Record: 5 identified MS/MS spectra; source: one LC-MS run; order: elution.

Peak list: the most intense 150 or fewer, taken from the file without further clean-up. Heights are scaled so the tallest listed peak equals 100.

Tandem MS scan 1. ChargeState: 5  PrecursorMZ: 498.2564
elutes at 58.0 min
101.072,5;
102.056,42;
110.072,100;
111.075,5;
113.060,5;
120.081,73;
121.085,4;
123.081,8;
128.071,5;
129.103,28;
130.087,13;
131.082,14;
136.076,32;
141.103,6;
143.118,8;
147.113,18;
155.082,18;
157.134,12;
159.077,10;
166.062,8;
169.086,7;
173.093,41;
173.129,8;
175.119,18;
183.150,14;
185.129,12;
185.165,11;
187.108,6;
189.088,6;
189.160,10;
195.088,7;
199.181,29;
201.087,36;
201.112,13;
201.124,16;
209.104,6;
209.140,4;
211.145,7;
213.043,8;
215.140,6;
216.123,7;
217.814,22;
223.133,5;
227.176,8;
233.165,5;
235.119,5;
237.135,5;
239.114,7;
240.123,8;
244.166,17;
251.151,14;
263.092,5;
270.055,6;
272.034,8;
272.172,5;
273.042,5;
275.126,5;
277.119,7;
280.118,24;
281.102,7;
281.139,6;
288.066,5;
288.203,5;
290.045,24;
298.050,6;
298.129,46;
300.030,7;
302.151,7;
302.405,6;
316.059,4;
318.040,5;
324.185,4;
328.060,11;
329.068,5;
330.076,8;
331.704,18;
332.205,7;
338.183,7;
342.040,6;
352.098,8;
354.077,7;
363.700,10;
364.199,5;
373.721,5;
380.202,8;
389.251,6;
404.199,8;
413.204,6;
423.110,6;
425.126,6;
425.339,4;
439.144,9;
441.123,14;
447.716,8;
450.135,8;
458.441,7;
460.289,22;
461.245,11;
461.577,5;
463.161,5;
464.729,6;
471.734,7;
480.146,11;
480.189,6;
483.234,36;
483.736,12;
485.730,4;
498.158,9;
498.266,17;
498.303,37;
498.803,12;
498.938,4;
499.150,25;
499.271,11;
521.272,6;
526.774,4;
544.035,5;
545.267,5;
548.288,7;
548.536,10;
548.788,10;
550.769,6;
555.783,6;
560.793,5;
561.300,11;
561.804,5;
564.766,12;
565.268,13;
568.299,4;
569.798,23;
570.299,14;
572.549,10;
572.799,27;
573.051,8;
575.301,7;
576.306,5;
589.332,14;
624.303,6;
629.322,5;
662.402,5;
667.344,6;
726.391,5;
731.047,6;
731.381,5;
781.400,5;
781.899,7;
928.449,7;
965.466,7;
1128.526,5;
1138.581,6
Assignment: AEPPK(+114.04)THVTHHPLSDHEATLR
Confidence in the match: high, 99%
Also possible: none found
Molecular formula: C107H167N35O34 | Calculated mass: 2486.2415 Da | Precursor neutral mass: 2486.246 Da
Assignments: 175.119 (y1), 288.203 (y2), 389.251 (y3), 460.289 (y4), 589.332 (y5), 726.391 (y6), 363.700 (y6^2), 928.449 (y8), 464.729 (y8^2), 521.272 (y9^2), 1138.581 (y10), 569.798 (y10^2), 380.202 (y10^3), 201.087 (b2), 560.793 (y10-H2O^2), 629.322 (y11-H2O^2), 173.093 (a2), 338.183 (int. THV), 413.204 (int. PLSD), 102.056 (immonium E), 110.072 (immonium H), 111.075 (immonium H iso1), 364.199 (y6^2 iso1), 570.299 (y10^2 iso1)

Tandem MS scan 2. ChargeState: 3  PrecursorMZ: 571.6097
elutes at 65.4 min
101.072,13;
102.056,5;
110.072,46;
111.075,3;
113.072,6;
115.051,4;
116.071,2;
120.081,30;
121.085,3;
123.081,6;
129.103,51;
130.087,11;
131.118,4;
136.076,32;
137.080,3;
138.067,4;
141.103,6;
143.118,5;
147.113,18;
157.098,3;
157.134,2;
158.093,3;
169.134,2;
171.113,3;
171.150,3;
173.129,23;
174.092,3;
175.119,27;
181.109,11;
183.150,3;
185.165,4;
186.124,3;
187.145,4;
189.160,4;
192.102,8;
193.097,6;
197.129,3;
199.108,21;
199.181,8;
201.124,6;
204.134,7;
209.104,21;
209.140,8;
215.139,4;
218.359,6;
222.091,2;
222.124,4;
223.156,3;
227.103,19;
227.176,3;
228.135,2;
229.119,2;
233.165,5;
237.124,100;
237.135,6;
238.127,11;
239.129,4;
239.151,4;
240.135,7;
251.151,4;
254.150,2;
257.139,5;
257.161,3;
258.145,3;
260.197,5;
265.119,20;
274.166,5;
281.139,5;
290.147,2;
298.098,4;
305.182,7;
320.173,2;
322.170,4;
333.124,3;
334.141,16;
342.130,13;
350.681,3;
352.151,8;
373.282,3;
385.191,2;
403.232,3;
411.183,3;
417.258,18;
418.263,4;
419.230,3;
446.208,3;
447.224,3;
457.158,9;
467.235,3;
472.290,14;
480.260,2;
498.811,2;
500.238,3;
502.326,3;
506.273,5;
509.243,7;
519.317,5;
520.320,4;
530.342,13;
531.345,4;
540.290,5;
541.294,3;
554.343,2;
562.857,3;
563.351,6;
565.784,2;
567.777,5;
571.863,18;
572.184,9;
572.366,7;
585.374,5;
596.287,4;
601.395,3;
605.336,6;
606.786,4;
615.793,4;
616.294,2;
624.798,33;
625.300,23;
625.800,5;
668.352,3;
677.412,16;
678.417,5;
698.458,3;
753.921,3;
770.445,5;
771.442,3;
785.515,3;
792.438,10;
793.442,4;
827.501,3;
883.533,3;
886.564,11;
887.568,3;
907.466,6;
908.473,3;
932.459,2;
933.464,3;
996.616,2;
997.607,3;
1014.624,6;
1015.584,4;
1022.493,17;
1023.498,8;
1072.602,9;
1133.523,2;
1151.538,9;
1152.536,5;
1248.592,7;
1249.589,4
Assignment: TYSLPEDDDFIK(+114.04)R
Confidence in the match: high, 99%
Also possible: none found
Molecular formula: C75H113N19O27 | Calculated mass: 1711.8053 Da | Precursor neutral mass: 1711.807 Da
Assignments: 175.119 (y1), 417.258 (y2), 530.342 (y3), 677.412 (y4), 792.438 (y5), 907.466 (y6), 1022.493 (y7), 1151.538 (y8), 1248.592 (y9), 624.798 (y9^2), 265.119 (b2), 352.151 (b3), 158.093 (y1-NH3), 257.161 (y3-NH3^2), 1133.523 (y8-H2O), 615.793 (y9-H2O^2), 334.141 (b3-H2O), 447.224 (b4-H2O), 237.124 (a2), 342.130 (int. PED), 457.158 (int. PEDD), 572.184 (int. PEDDD), 102.056 (immonium E), 120.081 (immonium F), 136.076 (immonium Y), 121.085 (immonium F iso1), 137.080 (immonium Y iso1), 238.127 (a2 iso1), 239.129 (a2 iso2), 418.263 (y2 iso1), 531.345 (y3 iso1), 616.294 (y9-H2O^2 iso1), 625.300 (y9^2 iso1), 625.800 (y9^2 iso2), 678.417 (y4 iso1), 793.442 (y5 iso1), 908.473 (y6 iso1), 1023.498 (y7 iso1), 1152.536 (y8 iso1), 1249.589 (y9 iso1)
Probable second peptide in the scan: HAPSLHGSTELLPLSR (3+, m/z 572.31): 209.104 (b2), 472.290 (y4), 506.273 (b5), 585.374 (y5), 698.458 (y6), 827.501 (y7), 1015.584 (y9), 1072.602 (y10)

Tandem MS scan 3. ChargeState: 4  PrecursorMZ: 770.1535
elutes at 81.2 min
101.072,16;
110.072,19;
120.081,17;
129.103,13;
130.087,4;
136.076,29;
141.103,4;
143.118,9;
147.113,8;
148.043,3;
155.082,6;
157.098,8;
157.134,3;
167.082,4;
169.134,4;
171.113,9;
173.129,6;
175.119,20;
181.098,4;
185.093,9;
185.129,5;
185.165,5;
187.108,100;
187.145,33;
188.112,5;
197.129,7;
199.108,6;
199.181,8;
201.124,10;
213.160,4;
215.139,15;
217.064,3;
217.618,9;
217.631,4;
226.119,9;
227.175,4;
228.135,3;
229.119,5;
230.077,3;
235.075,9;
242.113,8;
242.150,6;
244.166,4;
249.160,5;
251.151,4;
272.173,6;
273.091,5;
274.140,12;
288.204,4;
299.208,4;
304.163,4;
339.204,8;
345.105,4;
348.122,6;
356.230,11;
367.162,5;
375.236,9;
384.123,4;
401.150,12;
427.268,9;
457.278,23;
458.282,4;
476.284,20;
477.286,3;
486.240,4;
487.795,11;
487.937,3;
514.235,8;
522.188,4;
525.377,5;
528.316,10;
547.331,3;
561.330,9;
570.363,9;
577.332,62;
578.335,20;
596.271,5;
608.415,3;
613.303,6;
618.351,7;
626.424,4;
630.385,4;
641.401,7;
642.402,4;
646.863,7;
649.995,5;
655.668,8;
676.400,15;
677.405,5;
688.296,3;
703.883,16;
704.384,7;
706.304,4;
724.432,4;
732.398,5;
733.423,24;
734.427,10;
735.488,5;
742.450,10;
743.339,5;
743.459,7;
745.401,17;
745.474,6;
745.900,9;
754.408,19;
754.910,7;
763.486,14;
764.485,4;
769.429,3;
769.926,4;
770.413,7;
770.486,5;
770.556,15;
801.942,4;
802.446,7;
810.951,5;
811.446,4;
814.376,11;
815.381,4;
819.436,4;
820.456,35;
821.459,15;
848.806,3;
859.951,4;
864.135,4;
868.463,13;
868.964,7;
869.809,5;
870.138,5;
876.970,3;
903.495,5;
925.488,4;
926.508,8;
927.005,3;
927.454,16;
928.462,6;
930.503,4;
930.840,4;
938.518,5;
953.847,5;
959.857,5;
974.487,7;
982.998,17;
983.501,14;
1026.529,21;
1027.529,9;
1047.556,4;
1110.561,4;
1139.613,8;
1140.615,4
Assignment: TLK(+114.04)LATPTYGDLNHLVSATM(+15.99)SGVTTSLR
Confidence in the match: fairly high, 90%
Also possible: none found
Molecular formula: C132H221N37O45S | Calculated mass: 3076.5863 Da | Precursor neutral mass: 3076.585 Da
Assignments: 175.119 (y1), 288.204 (y2), 375.236 (y3), 476.284 (y4), 577.332 (y5), 676.400 (y6), 733.423 (y7), 820.456 (y8), 215.139 (b2), 457.278 (b3), 570.363 (b4), 641.401 (b5), 742.450 (b6), 876.970 (b15^2), 926.508 (b16^2), 802.446 (y8-H2O), 903.495 (y9-CH4SO), 197.129 (b2-H2O), 724.432 (b6-H2O), 868.463 (b15-NH3^2), 1047.556 (b19-NH3^2), 187.145 (a2), 427.268 (int. K(+114.04)LA), 528.316 (int. K(+114.04)LAT), 110.072 (immonium H), 136.076 (immonium Y), 458.282 (b3 iso1), 477.286 (y4 iso1), 578.335 (y5 iso1), 642.402 (b5 iso1), 677.405 (y6 iso1), 734.427 (y7 iso1), 743.459 (b6 iso1), 821.459 (y8 iso1), 868.964 (b15-NH3^2 iso1), 927.005 (b16^2 iso1)

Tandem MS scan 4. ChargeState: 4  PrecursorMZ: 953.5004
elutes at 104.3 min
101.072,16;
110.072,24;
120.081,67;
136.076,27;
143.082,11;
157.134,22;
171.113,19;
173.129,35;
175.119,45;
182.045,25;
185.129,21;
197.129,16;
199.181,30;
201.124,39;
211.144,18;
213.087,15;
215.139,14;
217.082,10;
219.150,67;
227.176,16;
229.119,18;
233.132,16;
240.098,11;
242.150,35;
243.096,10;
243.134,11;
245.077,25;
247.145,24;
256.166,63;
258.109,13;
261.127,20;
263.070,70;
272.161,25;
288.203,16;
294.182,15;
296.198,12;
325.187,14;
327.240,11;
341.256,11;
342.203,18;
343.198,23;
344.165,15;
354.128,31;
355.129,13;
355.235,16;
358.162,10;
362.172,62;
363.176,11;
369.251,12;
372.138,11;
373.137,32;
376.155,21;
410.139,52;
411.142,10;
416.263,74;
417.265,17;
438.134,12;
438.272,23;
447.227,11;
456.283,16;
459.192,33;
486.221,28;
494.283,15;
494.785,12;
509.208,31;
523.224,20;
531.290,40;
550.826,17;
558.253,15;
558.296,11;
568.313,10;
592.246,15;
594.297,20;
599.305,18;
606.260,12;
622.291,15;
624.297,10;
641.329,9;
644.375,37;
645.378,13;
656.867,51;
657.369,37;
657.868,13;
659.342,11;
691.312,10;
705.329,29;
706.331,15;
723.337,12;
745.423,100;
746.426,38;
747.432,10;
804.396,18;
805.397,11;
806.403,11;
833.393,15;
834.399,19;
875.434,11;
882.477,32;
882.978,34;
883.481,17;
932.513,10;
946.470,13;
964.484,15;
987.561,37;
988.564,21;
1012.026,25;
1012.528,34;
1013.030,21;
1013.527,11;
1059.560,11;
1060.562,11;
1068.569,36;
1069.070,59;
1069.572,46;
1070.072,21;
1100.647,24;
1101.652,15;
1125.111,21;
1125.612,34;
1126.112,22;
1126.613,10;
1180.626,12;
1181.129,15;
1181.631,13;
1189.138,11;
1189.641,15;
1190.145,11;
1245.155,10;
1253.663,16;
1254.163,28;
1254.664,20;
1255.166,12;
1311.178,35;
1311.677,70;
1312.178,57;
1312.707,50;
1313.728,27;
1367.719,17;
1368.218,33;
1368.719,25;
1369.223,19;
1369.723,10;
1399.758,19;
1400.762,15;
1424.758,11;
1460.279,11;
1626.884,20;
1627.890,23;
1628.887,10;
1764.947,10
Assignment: VFDM(+15.99)LTVAALIDEQILC(+57.02)VHGGLSPDIK(+114.04)TLDQIR
Confidence in the match: high, 99%
Also possible: none found
Molecular formula: C167H276N44O53S2 | Calculated mass: 3809.9696 Da | Precursor neutral mass: 3809.972 Da
Assignments: 175.119 (y1), 288.203 (y2), 416.263 (y3), 531.290 (y4), 644.375 (y5), 745.423 (y6), 987.561 (y7), 494.283 (y7^2), 1100.647 (y8), 550.826 (y8^2), 656.867 (y10^2), 1399.758 (y11), 1626.884 (y14), 882.477 (y15^2), 1012.026 (y17^2), 1068.569 (y18^2), 1125.111 (y19^2), 1189.138 (y20^2), 1253.663 (y21^2), 1311.178 (y22^2), 1367.719 (y23^2), 247.145 (b2), 362.172 (b3), 509.208 (b4), 622.291 (b5), 723.337 (b6), 964.484 (b9), 1180.626 (y20-NH3^2), 1245.155 (y21-NH3^2), 344.165 (b3-H2O), 558.296 (b5-CH4SO), 659.342 (b6-CH4SO), 705.329 (b6-H2O), 804.396 (b7-H2O), 875.434 (b8-H2O), 946.470 (b9-H2O), 1059.560 (b10-H2O), 219.150 (a2), 594.297 (a5), 143.082 (int. AA), 157.134 (int. AL-CO), 171.113 (int. VA), 173.129 (int. TV-CO), 185.129 (int. AL), 197.129 (int. LT-H2O), 199.181 (int. LI-CO), 201.124 (int. TV), 213.087 (int. PD), 215.139 (int. LT), 217.082 (int. DE-CO), 227.176 (int. LI), 229.119 (int. ID), 233.132 (int. M(+15.99)L-CO), 240.098 (int. EQ-H2O), 242.150 (int. QI), 245.077 (int. DE), 256.166 (int. AAL), 258.109 (int. EQ), 261.127 (int. M(+15.99)L), 263.070 (int. DM(+15.99)), 272.161 (int. TVA), 342.203 (int. LID), 343.198 (int. TVAA), 355.235 (int. QIL), 358.162 (int. IDE), 369.251 (int. AALI), 373.137 (int. DEQ), 376.155 (int. DM(+15.99)L), 410.139 (int. FDM(+15.99)), 486.221 (int. IDEQ), 523.224 (int. FDM(+15.99)L), 568.313 (int. PDIK(+114.04)), 101.072 (immonium Q), 110.072 (immonium H), 120.081 (immonium F), 363.176 (b3 iso1), 411.142 (int. FDM(+15.99) iso1), 417.265 (y3 iso1), 494.785 (y7^2 iso1), 645.378 (y5 iso1), 657.369 (y10^2 iso1), 657.868 (y10^2 iso2), 706.331 (b6-H2O iso1), 746.426 (y6 iso1), 747.432 (y6 iso2), 805.397 (b7-H2O iso1), 806.403 (b7-H2O iso2), 882.978 (y15^2 iso1), 883.481 (y15^2 iso2), 988.564 (y7 iso1), 1012.528 (y17^2 iso1), 1013.030 (y17^2 iso2), 1013.527 (y17^2 iso3), 1060.562 (b10-H2O iso1), 1069.070 (y18^2 iso1), 1069.572 (y18^2 iso2), 1070.072 (y18^2 iso3), 1101.652 (y8 iso1), 1125.612 (y19^2 iso1), 1126.112 (y19^2 iso2), 1126.613 (y19^2 iso3), 1181.129 (y20-NH3^2 iso1), 1181.631 (y20-NH3^2 iso2), 1189.641 (y20^2 iso1), 1190.145 (y20^2 iso2), 1254.163 (y21^2 iso1), 1254.664 (y21^2 iso2), 1255.166 (y21^2 iso3), 1311.677 (y22^2 iso1), 1312.178 (y22^2 iso2), 1368.218 (y23^2 iso1), 1368.719 (y23^2 iso2), 1369.223 (y23^2 iso3), 1400.762 (y11 iso1), 1627.890 (y14 iso1), 1628.887 (y14 iso2)

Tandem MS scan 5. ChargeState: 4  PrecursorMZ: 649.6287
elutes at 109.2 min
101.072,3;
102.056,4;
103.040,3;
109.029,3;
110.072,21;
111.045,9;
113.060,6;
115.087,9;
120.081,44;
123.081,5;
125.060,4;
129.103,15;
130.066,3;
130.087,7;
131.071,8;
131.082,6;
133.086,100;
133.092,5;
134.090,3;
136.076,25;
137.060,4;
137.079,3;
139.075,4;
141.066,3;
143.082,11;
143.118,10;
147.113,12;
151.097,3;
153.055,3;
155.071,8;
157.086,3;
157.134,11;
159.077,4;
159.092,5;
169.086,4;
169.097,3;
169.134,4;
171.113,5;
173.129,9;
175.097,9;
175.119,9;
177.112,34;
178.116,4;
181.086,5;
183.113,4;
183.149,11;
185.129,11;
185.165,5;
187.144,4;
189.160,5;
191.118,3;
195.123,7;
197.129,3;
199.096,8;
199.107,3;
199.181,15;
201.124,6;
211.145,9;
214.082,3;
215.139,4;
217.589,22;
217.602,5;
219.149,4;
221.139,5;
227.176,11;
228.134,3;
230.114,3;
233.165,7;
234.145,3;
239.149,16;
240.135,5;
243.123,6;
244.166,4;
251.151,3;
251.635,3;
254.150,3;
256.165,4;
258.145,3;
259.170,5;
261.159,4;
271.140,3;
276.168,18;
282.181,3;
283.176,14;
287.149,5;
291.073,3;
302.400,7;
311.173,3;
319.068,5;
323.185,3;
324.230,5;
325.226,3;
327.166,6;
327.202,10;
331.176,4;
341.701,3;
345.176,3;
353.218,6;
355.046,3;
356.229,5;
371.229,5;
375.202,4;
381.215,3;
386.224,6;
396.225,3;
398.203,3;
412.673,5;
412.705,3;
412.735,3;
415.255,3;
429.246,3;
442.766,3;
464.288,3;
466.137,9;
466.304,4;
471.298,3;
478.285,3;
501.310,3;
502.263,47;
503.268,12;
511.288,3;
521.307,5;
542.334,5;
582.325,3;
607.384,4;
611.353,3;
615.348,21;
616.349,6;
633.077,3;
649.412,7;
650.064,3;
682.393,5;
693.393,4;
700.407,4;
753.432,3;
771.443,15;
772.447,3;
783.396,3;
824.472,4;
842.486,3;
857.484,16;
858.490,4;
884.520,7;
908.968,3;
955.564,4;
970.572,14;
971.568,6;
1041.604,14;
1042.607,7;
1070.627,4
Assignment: AAPILFASAALALGSSLALK(+114.04)LPETR
Confidence in the match: high, 98%
Also possible: none found
Molecular formula: C118H199N31O34 | Calculated mass: 2594.4796 Da | Precursor neutral mass: 2594.486 Da
Assignments: 175.119 (y1), 276.168 (y2), 502.263 (y4), 251.635 (y4^2), 615.348 (y5), 857.484 (y6), 429.246 (y6^2), 970.572 (y7), 1041.604 (y8), 521.307 (y8^2), 693.393 (y12^2), 143.082 (b2), 240.135 (b3), 353.218 (b4), 466.304 (b5), 771.443 (b8), 842.486 (b9), 243.123 (y4-NH3^2), 753.432 (b8-H2O), 824.472 (b9-H2O), 115.087 (a2), 325.226 (a4), 230.114 (int. ASA), 256.165 (int. AAL), 258.145 (int. LGS), 282.181 (int. API), 324.230 (int. PIL), 327.202 (int. AALA), 345.176 (int. LGSS), 471.298 (int. PILF), 542.334 (int. PILFA), 582.325 (int. K(+114.04)LPE), 102.056 (immonium E), 120.081 (immonium F), 503.268 (y4 iso1), 616.349 (y5 iso1), 772.447 (b8 iso1), 858.490 (y6 iso1), 971.568 (y7 iso1), 1042.607 (y8 iso1)

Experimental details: Species sampled: Homo sapiens. The sample: strain: U2OS; material: cells; treatment: MG132 (proteasome inhibitor); dose: 10 µM; time: 4 h; medium: DMEM with 10% fetal bovine serum; extract: diGly (K-ε-GG) antibody enrichment; fraction: pool P1. Proteins were cut into peptides with trypsin. Run on Q Exactive, fragmented with HCD.